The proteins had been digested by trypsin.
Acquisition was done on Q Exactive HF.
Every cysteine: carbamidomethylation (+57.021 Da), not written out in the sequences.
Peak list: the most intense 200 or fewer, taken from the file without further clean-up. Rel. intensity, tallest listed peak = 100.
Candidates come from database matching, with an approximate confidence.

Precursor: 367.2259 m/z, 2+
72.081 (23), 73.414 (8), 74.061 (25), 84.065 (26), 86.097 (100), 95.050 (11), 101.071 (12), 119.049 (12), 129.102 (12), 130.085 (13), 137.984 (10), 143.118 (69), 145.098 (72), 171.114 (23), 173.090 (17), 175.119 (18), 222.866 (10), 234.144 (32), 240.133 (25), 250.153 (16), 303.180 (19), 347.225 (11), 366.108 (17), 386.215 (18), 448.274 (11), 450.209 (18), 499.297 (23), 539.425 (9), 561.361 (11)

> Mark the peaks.
234.144: y2 +SK | 347.225: y3 +L | 448.274: y4 +T | 561.361: y5 +L | 173.090: b2 +TA | 129.102: y1-H2O | 130.085: y1-NH3 | 74.061: a1 | 145.098: a2 | 86.097: imm. L/I

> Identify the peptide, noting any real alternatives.
  TALTLSK - almost certain

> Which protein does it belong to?
Cyclic-di-AMP phosphodiesterase (SP_2205, A0A0H2USK7), residues 422 to 428.